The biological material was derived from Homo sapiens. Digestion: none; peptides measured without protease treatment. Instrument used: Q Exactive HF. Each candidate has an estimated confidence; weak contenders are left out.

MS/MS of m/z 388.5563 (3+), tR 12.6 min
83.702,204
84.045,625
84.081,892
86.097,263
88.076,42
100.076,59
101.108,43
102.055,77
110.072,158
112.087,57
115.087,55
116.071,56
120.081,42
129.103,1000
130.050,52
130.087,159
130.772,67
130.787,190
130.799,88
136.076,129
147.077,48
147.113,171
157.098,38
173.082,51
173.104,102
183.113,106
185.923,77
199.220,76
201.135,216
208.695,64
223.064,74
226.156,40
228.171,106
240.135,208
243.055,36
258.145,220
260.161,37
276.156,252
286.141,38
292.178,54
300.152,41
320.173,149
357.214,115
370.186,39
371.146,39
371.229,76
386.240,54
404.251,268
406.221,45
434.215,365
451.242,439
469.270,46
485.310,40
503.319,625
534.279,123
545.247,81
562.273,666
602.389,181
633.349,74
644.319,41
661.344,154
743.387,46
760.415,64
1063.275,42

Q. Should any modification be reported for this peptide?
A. No reportable modification.

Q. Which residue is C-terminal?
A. It is lysine (K).

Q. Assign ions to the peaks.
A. 147.113 [y1 +K] | 276.156 [y2 +E] | 404.251 [y3 +K] | 503.319 [y4 +V] | 602.389 [y5 +V] | 320.173 [b2 +RY] | 434.215 [b3 +N] | 562.273 [b4 +Q] | 661.344 [b5 +V] | 760.415 [b6 +V] | 129.103 [y1-H2O] | 130.087 [y1-NH3] | 258.145 [y2-H2O] | 386.240 [y3-H2O] | 485.310 [y4-H2O] | 357.214 [y6-NH3²⁺] | 545.247 [b4-NH3] | 644.319 [b5-NH3] | 743.387 [b6-NH3] | 292.178 [a2] | 406.221 [a3] | 534.279 [a4] | 633.349 [a5] | 84.045 [imm E-H2O] | 84.081 [imm K-NH3] | 101.108 [imm K] | 102.055 [imm E] | 112.087 [imm R-NH3] | 136.076 [imm Y]

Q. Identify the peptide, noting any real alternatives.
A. RYNQVVKEK
Posterior probability: 99%

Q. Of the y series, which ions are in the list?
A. y1, y2, y3, y4 and y5.

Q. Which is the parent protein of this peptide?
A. Outer dense fiber protein 2 (ODF2, Q5BJF6), residues 447 to 455.

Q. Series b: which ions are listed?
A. b2, b3, b4, b5 and b6.

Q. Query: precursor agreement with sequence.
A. The calculated m/z is 388.5559, so the error is +1.0 ppm.